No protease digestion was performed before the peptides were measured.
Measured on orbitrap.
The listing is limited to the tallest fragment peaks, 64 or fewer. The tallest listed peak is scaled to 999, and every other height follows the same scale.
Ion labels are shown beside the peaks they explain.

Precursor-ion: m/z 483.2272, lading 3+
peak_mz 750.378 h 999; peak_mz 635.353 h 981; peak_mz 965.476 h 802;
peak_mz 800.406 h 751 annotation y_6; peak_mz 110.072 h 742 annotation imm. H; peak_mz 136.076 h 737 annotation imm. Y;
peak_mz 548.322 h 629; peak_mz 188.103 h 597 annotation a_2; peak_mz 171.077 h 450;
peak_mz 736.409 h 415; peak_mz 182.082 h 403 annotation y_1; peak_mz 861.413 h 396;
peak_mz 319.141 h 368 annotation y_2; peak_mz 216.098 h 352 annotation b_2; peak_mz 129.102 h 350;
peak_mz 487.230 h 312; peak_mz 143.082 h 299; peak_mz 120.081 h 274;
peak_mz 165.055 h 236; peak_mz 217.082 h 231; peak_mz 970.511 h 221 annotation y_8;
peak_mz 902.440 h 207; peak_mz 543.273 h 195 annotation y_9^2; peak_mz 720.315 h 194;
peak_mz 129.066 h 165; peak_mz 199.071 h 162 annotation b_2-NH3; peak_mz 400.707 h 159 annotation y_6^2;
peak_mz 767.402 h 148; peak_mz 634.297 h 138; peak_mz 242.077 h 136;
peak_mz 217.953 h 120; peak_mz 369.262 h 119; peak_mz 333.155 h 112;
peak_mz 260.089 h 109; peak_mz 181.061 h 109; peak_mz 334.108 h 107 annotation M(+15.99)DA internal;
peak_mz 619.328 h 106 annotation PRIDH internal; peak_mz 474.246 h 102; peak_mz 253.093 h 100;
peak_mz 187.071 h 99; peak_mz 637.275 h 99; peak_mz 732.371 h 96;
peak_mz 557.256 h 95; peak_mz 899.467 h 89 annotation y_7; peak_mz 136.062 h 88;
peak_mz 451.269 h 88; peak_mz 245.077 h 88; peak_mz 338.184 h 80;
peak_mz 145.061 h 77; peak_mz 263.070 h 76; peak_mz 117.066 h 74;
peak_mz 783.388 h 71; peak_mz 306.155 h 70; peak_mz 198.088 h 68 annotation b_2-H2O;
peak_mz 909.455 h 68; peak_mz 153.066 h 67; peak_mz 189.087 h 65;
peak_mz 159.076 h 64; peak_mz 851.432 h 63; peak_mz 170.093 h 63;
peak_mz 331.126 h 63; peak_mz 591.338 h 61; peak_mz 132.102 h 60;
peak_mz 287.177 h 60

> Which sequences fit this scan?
{"NTM(+15.99)DAVPRIDHY": "confident"}